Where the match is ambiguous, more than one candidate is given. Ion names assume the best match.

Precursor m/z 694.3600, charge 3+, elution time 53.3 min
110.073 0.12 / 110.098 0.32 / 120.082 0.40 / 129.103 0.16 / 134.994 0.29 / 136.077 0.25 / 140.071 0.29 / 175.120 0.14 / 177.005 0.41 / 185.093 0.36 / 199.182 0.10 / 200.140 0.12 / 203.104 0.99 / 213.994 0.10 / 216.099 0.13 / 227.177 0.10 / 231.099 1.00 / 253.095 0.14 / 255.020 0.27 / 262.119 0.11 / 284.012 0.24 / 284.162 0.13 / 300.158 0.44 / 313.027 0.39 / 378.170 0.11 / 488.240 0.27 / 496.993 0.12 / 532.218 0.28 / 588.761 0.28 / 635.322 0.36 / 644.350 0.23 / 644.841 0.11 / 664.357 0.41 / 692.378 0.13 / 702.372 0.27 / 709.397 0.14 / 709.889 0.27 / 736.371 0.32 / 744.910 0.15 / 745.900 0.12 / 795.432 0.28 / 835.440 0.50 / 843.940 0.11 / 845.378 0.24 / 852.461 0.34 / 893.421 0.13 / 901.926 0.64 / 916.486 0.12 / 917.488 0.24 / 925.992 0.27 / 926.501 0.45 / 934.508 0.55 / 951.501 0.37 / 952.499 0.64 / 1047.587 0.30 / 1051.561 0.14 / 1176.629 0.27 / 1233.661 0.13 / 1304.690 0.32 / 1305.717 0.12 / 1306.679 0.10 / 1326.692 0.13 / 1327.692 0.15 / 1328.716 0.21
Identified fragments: {"b2": 231.099, "a2": 203.104, "y7": 934.508, "y6": 835.440, "y15^2+ isotope": 926.501, "immonium F": 120.082, "y4": 635.322, "y14^2+": 852.461, "y10": 1304.690, "y5": 736.371, "y8": 1047.587, "y13^2+": 795.432, "y9": 1176.629, "y15^2+": 925.992, "y7-17": 917.488, "y10-17^2+": 644.350, "b12-18": 1327.692, "y12^2+": 744.910, "y11^2+": 709.397, "y1": 175.120, "internal NT": 216.099, "y7-18": 916.486, "immonium H": 110.073, "internal FN": 262.119, "b3": 378.170, "y14-17^2+": 843.940}
Top candidate: TEFNTAIQEIVVTHWHR
Confidence: 0.99
Mods: none | Error: +4.4 ppm | Intensity explained: 47% | Protein: Endoribonuclease LACTB2 (LACTB2, Q53H82) | Residues: 64-80 | Species: Homo sapiens

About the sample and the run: organism=Homo sapiens. Fragmentation mode: HCD.